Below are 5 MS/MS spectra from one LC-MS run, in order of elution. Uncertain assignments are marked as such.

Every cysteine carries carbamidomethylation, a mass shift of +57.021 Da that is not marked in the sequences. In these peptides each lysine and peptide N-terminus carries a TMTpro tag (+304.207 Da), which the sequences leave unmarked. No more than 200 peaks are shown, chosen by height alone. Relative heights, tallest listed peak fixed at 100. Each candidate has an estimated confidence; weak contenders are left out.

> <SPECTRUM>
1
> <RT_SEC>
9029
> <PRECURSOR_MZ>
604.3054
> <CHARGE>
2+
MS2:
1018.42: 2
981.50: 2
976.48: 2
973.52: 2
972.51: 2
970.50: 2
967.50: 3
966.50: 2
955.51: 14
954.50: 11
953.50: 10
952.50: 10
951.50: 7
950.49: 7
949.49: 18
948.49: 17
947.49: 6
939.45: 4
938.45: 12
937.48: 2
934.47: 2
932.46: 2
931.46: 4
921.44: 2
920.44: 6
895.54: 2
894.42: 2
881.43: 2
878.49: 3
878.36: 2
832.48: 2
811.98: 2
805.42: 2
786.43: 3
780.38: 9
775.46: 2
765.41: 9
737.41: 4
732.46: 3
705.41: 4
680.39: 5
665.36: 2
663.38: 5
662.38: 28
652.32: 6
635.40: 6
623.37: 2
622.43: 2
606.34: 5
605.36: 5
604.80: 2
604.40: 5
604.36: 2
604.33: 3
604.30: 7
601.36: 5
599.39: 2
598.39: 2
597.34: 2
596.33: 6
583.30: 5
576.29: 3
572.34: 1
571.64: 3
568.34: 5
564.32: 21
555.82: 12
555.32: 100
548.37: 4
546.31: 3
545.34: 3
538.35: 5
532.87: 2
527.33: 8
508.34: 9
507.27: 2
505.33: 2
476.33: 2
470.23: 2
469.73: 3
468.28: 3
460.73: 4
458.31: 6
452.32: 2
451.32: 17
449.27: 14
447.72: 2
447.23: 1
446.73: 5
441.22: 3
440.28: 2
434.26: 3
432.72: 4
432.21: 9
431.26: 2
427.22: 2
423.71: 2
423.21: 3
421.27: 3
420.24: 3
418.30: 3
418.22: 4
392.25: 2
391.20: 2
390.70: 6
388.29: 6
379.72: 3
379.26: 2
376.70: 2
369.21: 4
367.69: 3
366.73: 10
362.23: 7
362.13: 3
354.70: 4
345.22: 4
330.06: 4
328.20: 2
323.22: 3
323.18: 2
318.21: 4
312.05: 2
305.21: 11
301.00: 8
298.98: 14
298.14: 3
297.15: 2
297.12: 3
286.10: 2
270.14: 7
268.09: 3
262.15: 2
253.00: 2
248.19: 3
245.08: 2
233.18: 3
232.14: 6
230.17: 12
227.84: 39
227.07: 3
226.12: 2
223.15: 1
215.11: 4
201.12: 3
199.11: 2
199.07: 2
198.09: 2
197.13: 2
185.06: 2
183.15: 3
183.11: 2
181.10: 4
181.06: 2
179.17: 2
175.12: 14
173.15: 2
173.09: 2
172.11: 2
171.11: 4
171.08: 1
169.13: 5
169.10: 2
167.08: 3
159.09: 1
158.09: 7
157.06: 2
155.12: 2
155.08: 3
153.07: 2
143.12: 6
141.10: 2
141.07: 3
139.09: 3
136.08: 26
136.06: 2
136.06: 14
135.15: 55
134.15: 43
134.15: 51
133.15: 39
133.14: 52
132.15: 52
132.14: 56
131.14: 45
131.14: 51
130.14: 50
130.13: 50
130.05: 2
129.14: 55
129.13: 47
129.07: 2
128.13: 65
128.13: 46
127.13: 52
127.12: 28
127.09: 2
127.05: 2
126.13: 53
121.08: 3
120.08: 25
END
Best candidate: YDS(+79.97)LLGR - 99%
Explained intensity: 61%; Neutral mass: 1206.596 Da; Stretches of unproven order: none
Explained peaks:
ion	m/z
reporter ion	126.13
reporter ion	127.12
reporter ion	127.13
reporter ion	128.13
reporter ion	128.13
reporter ion	129.13
reporter ion	129.14
reporter ion	130.13
reporter ion	130.14
reporter ion	131.14
reporter ion	131.14
reporter ion	132.14
reporter ion	132.15
reporter ion	133.14
reporter ion	133.15
reporter ion	134.15
reporter ion	134.15
reporter ion	135.15
imm(Y)	136.08
y1-NH3	158.09
y1	175.12
y2-NH3	215.11
y2	232.14
tag ion	305.21
y3-NH3	328.20
y3	345.22
a1	440.28
y4	458.31
b1	468.28
y5-H3PO4	527.33
precursor-H3PO4++	555.32
precursor-H3PO4++ iso1	555.82
b2	583.30
precursor++	604.30
b3-H3PO4	652.32
b4-H3PO4	765.41
b5-H3PO4	878.49

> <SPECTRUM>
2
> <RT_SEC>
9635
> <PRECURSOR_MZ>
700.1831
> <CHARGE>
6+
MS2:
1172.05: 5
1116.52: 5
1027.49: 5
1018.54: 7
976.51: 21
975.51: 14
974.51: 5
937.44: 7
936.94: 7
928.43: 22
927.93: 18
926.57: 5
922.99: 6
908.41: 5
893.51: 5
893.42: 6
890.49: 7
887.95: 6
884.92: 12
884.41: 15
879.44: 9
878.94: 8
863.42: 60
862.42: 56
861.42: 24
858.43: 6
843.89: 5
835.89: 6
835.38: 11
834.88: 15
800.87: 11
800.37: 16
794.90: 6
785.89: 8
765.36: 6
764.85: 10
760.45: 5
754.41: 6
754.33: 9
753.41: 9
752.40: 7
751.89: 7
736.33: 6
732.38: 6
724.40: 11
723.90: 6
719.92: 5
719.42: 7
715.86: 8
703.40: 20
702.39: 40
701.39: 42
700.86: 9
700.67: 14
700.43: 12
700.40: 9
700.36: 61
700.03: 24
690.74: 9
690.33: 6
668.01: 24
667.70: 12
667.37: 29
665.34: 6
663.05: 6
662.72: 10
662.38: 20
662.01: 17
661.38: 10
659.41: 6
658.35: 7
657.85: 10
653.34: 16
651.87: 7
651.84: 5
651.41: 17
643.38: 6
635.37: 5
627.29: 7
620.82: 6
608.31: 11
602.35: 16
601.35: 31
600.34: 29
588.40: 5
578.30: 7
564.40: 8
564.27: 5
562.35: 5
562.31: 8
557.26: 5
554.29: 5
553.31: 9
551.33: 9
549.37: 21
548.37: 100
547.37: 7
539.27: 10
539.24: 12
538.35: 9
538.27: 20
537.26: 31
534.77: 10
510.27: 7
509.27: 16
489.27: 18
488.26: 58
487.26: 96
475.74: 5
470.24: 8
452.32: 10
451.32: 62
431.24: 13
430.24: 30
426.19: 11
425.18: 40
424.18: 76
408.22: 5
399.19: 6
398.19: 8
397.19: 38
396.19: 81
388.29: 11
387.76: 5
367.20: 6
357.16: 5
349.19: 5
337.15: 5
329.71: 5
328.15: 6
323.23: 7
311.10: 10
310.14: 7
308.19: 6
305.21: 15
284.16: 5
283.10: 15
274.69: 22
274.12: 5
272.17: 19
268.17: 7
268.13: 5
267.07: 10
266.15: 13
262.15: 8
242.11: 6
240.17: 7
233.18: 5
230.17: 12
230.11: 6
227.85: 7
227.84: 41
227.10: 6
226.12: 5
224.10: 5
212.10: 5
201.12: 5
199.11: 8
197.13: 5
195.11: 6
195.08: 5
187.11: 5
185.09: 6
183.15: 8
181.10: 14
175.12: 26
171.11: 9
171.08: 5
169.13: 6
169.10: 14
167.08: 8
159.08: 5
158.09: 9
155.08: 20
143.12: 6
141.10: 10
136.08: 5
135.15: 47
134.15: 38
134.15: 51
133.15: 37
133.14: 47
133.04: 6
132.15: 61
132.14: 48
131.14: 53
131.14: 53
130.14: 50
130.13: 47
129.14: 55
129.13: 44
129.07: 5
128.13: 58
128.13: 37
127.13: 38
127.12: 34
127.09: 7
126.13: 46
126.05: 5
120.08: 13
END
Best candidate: TSS(+79.97)VVEEHFQASVSPTEAAPPATGDQSPGLGTQPK - 45%; else TS(+79.97)SVVEEHFQASVSPTEAAPPATGDQSPGLGTQPK - 35%; else T(+79.97)SSVVEEHFQASVSPTEAAPPATGDQSPGLGTQPK - 10%
Neutral mass: 4195.055 Da
Explained peaks under the best match:
ion	m/z
imm(F)	120.08
reporter ion	126.13
reporter ion	127.12
reporter ion	127.13
reporter ion	128.13
reporter ion	128.13
reporter ion	129.13
reporter ion	129.14
reporter ion	130.13
reporter ion	130.14
reporter ion	131.14
reporter ion	131.14
reporter ion	132.14
reporter ion	132.15
reporter ion	133.14
reporter ion	133.15
reporter ion	134.15
reporter ion	134.15
reporter ion	135.15
internal ATG-H2O	212.10
internal SPG-H2O	224.10
internal ATG	230.11
internal SPG	242.11
internal APP	266.15
internal PGL	268.17
y2++	274.69
internal VSP	284.16
tag ion	305.21
internal PTE-H2O	310.14
internal PTE	328.15
internal PPAT	367.20
internal PTEA	399.19
y1	451.32
y1 iso1	452.32
internal PPATGD	539.24
y2	548.37
y2 iso1	549.37
y8++	551.33
internal PGLGTQ	554.29
b3-H3PO4	562.31
b8-H3PO4++	578.30
b8++	627.29
b9-H3PO4++	651.84
y3-NH3	659.41
b4-H3PO4	661.38
b10-H3PO4++	715.86
b5-H3PO4	760.45
b10++	764.85
b10++ iso1	765.36
b12-H3PO4++	794.90
b11++	800.37
b11++ iso1	800.87
b12-H2O++	834.88
b12-H2O++ iso1	835.38
b12-H2O++ iso2	835.89
b12++	843.89
b5	858.43
b13-H2O++	884.41
b13-H2O++ iso1	884.92
b14-H3PO4++	887.95
b13++	893.42
b14-H2O++	927.93
b14-NH3++	928.43
b14++	936.94
b14++ iso1	937.44
b7-H3PO4	1018.54
b16-NH3++	1027.49
b7	1116.52

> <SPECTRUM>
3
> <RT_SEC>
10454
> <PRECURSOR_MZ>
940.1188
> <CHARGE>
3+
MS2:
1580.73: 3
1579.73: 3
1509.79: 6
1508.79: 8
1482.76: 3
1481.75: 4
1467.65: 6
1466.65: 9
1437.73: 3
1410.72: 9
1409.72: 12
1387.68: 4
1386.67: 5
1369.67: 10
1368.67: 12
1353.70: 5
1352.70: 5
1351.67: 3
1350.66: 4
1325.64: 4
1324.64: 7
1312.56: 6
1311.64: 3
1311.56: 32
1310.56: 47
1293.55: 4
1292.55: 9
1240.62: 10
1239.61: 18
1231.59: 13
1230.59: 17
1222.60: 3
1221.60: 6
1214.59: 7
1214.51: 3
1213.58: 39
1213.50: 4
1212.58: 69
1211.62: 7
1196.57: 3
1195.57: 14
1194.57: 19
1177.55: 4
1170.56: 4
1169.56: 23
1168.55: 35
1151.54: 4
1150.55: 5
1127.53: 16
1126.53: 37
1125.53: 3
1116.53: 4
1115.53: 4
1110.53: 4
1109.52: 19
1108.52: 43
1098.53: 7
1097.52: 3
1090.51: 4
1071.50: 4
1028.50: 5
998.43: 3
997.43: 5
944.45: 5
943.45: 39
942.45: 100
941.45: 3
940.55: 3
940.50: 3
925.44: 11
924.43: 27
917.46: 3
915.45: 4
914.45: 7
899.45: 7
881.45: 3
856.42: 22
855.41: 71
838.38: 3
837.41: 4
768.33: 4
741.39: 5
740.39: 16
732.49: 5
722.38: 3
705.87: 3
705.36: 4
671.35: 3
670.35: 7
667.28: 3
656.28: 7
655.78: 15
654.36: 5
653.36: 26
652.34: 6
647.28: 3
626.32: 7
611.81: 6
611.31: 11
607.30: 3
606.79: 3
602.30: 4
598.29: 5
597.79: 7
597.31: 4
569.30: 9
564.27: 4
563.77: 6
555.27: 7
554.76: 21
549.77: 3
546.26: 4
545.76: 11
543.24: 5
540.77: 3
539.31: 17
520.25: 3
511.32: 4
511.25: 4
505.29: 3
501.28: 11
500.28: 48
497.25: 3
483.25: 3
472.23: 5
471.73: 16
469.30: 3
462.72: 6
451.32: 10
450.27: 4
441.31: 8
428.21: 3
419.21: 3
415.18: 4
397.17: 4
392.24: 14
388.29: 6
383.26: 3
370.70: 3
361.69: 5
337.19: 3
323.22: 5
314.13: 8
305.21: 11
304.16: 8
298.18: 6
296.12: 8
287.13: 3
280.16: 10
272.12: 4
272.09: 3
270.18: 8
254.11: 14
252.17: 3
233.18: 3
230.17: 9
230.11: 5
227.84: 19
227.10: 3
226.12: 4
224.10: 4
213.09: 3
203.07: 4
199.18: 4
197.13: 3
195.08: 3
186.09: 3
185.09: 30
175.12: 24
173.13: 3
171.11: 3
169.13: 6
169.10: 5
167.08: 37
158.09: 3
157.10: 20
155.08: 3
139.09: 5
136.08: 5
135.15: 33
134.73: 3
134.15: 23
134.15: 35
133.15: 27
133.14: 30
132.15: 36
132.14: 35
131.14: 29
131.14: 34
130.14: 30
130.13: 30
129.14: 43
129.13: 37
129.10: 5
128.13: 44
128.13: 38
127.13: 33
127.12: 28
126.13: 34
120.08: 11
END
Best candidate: SFNSDSPSIIGVPSETQTS(+79.97)PVER - 98%
Explained intensity: 79%; Neutral mass: 2817.335 Da; Stretches of unproven order: P7-S8, S14-E15, T16-Q17, P20-V21
Explained peaks:
ion	m/z
imm(F)	120.08
reporter ion	126.13
reporter ion	127.12
reporter ion	127.13
reporter ion	128.13
reporter ion	128.13
internal GV-CO	129.10
reporter ion	129.13
reporter ion	129.14
reporter ion	130.13
reporter ion	130.14
reporter ion	131.14
reporter ion	131.14
reporter ion	132.14
reporter ion	132.15
reporter ion	133.14
reporter ion	133.15
reporter ion	134.15
reporter ion	134.15
reporter ion	135.15
internal GV	157.10
y1-NH3	158.09
internal SP-H2O	167.08
internal VP-CO	169.13
internal IG	171.11
y1	175.12
internal SP	185.09
internal SP iso1	186.09
internal VP	197.13
internal SD	203.07
internal TQ	230.11
internal SPS-H2O	254.11
internal IGV	270.18
internal SPS	272.12
internal PSI-H2O	280.16
y2-NH3	287.13
internal PSE-H2O	296.12
internal PSI	298.18
y2	304.16
tag ion	305.21
internal PSE	314.13
internal IIGV	383.26
b1	392.24
internal PSET	415.18
y4-NH3	483.25
y4	500.28
y4 iso1	501.28
a2	511.32
b2	539.31
internal PSETQ	543.24
y5-H3PO4	569.30
y11-H3PO4++	606.79
y11-H3PO4++ iso1	607.30
b3	653.36
b3 iso1	654.36
y11++	655.78
y11++ iso1	656.28
y5	667.28
y6-H3PO4	670.35
y6-H3PO4 iso1	671.35
b4-H2O	722.38
b4	740.39
b4 iso1	741.39
y6	768.33
b5-H2O	837.41
b5-NH3	838.38
b5	855.41
b5 iso1	856.42
y8-H3PO4	899.45
a6	914.45
a6 iso1	915.45
b6-H2O	924.43
b6-H2O iso1	925.44
b6	942.45
b6 iso1	943.45
b6 iso2	944.45
y8	997.43
y8 iso1	998.43
y9-H3PO4	1028.50
a8	1098.53
b8-H2O	1108.52
b8-H2O iso1	1109.52
b8-H2O iso2	1110.53
y10-H3PO4	1115.53
y10-H3PO4 iso1	1116.53
b8	1126.53
b8 iso1	1127.53
a9	1211.62
y11-H3PO4	1212.58
y10	1213.50
y11-H3PO4 iso1	1213.58
y10 iso1	1214.51
y11-H3PO4 iso2	1214.59
b9-H2O	1221.60
b9-H2O iso1	1222.60
b9	1239.61
b9 iso1	1240.62
y11-H2O	1292.55
y11-H2O iso1	1293.55
y11	1310.56
y11 iso1	1311.56
y12-H3PO4	1311.64
y11 iso2	1312.56
b10	1352.70
b10 iso1	1353.70
y13-H3PO4	1368.67
y13-H3PO4 iso1	1369.67
b11	1409.72
b11 iso1	1410.72
y13	1466.65
y13 iso1	1467.65
y14-H3PO4	1481.75
y14-H3PO4 iso1	1482.76
b12	1508.79
b12 iso1	1509.79
y14	1579.73
y14 iso1	1580.73

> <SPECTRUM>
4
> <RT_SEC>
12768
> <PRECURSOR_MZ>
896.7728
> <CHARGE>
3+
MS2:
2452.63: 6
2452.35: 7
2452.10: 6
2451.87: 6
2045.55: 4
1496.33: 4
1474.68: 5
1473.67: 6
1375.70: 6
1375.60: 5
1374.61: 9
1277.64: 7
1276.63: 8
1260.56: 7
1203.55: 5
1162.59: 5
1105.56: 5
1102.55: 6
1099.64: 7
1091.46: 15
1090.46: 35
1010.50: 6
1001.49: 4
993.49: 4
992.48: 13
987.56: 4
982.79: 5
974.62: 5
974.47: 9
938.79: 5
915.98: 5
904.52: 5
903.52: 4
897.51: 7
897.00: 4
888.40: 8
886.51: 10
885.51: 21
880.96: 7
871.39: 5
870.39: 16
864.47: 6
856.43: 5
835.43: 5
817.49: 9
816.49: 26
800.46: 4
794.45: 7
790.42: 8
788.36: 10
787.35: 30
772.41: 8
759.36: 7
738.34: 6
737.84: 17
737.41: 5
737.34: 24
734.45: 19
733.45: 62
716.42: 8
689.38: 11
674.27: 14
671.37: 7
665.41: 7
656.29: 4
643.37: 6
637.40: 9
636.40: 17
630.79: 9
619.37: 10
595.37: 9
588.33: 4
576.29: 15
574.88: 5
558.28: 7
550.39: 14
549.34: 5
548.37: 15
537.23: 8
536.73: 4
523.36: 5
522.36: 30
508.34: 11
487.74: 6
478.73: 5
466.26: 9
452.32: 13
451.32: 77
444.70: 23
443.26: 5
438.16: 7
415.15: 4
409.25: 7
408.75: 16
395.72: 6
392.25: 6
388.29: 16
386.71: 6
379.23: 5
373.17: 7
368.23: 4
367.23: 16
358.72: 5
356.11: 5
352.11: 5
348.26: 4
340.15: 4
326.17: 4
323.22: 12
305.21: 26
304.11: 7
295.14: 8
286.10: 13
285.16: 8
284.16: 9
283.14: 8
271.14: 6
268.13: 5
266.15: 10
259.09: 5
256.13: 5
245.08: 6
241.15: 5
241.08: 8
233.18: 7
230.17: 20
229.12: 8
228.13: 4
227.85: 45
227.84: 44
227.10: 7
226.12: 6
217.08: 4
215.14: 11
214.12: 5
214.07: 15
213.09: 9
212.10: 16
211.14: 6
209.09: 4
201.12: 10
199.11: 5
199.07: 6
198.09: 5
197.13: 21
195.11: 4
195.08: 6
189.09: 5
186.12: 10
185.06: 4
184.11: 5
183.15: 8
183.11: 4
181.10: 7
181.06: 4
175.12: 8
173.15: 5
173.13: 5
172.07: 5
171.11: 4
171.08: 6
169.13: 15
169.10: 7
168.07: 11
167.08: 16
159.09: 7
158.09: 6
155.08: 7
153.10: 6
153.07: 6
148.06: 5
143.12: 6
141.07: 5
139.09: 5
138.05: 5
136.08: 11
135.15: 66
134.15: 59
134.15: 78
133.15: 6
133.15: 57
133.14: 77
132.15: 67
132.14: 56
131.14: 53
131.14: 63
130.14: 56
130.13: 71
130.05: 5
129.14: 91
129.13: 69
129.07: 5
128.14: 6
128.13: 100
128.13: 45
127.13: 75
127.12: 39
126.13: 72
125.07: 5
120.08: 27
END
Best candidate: SS(+79.97)DITSDLGNVLTST(+79.97)PNAK - 90%
Explained intensity: 65%; Neutral mass: 2687.297 Da; Stretches of unproven order: S2-D3, S6-D7, S14-T15
Explained peaks:
ion	m/z
reporter ion	126.13
reporter ion	127.12
reporter ion	127.13
reporter ion	128.13
reporter ion	128.13
reporter ion	128.14
reporter ion	129.13
reporter ion	129.14
reporter ion	130.13
reporter ion	130.14
reporter ion	131.14
reporter ion	131.14
reporter ion	132.14
reporter ion	132.15
reporter ion	133.14
reporter ion	133.15
reporter ion	133.15
reporter ion	134.15
reporter ion	134.15
reporter ion	135.15
internal GNV	271.14
internal PNA	283.14
internal LGN	285.16
internal TSD-H2O	286.10
internal TSD	304.11
tag ion	305.21
y4-NH3++	358.72
y4++	367.23
internal SDLG	373.17
b1	392.25
y5-H3PO4++	408.75
y5-H3PO4++ iso1	409.25
y1	451.32
y1 iso1	452.32
y2	522.36
y2 iso1	523.36
b3-H3PO4	576.29
y3-NH3	619.37
y3	636.40
y3 iso1	637.40
b3	674.27
b4-H3PO4	689.38
y4-NH3	716.42
y4	733.45
y4 iso1	734.45
a4	759.36
b4	787.35
b4 iso1	788.36
b5-H3PO4	790.42
y5-H3PO4	816.49
y5-H3PO4 iso1	817.49
b5-H2O	870.39
b5-H2O iso1	871.39
b5	888.40
y6-H3PO4	903.52
b7-H3PO4	992.48
b7-H3PO4 iso1	993.49
y6	1001.49
b7	1090.46
b7 iso1	1091.46
y7	1102.55
b8-H3PO4	1105.56
b9-H3PO4	1162.59
b8	1203.55
b9	1260.56
b10-H3PO4	1276.63
b10-H3PO4 iso1	1277.64
b10	1374.61
b10 iso1	1375.60
b11-H3PO4	1375.70
b11	1473.67
b11 iso1	1474.68

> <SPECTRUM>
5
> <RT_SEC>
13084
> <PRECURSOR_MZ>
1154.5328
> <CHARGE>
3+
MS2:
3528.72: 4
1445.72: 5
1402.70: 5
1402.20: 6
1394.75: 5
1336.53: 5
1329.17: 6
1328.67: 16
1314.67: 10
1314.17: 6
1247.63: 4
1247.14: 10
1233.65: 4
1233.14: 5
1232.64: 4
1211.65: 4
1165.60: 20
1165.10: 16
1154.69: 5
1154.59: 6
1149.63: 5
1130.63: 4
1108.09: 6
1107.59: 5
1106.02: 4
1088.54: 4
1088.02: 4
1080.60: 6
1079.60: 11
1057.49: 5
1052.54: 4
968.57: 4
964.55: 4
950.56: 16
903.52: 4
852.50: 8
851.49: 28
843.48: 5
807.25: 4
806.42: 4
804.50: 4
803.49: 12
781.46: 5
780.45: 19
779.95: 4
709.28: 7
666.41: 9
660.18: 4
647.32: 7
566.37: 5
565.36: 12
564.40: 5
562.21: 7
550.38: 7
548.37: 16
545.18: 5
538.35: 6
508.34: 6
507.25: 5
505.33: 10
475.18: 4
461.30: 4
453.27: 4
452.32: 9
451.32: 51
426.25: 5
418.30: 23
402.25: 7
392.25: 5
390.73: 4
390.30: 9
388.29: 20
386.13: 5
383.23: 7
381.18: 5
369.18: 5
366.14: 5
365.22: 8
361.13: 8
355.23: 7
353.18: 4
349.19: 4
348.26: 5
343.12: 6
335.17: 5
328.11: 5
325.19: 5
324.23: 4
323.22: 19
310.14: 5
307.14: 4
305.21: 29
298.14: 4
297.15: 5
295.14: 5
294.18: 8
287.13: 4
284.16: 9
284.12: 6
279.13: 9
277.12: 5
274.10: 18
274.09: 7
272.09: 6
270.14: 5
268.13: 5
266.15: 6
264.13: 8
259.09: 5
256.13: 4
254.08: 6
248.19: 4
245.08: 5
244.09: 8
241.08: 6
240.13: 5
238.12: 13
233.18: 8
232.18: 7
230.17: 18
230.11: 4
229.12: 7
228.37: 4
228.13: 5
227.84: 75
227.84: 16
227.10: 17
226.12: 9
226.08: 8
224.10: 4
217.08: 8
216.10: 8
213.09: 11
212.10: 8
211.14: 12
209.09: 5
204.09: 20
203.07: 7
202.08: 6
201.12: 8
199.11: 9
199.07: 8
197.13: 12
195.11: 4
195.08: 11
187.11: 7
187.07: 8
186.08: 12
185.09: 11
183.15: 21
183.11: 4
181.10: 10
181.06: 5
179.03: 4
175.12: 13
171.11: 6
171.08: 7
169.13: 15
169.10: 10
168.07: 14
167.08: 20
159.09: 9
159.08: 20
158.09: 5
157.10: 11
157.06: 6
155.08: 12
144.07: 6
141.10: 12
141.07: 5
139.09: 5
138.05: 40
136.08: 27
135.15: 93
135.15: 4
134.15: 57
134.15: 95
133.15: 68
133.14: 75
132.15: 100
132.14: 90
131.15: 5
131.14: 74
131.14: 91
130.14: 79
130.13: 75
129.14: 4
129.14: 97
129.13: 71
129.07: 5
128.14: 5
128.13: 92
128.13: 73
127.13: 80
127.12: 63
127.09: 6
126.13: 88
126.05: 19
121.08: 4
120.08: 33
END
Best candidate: LFTNAVESLDEEEKDYYFSNSDS(+79.97)A - 55%; else LFTNAVESLDEEEKDYYFS(+79.97)NSDSA - 20%; else LFTNAVESLDEEEKDYYFSNS(+79.97)DSA - 20%
Neutral mass: 3460.577 Da
Explained peaks under the best match:
ion	m/z
imm(F)	120.08
imm(F) iso1	121.08
reporter ion	126.13
reporter ion	127.12
reporter ion	127.13
reporter ion	128.13
reporter ion	128.13
reporter ion	128.14
reporter ion	129.13
reporter ion	129.14
reporter ion	129.14
reporter ion	130.13
reporter ion	130.14
reporter ion	131.14
reporter ion	131.14
reporter ion	131.15
reporter ion	132.14
reporter ion	132.15
reporter ion	133.14
reporter ion	133.15
reporter ion	134.15
reporter ion	134.15
reporter ion	135.15
reporter ion	135.15
imm(Y)	136.08
y2-H3PO4	159.08
y3-H3PO4	274.10
internal TNA	287.13
tag ion	305.21
y4-H3PO4	361.13
a1	390.30
b1	418.30
y5-H3PO4	475.18
y6-H3PO4	562.21
b2	565.36
b2 iso1	566.37
y6	660.18
b3	666.41
y7-H3PO4	709.28
b4	780.45
b4 iso1	781.46
internal EEKD	806.42
y7	807.25
b5	851.49
b5 iso1	852.50
b6	950.56
b7	1079.60
b7 iso1	1080.60
b14++	1107.59
b14++ iso1	1108.09
b15++	1165.10
b15++ iso1	1165.60
b10	1394.75

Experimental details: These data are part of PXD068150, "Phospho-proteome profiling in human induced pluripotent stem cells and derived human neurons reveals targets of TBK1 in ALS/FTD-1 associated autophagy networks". The biological material was derived from Homo sapiens. Conditions of this sample: method: TMTpro 18-plex, Orbitrap HCD MS2. Digestion: trypsin. Dissociation method: HCD.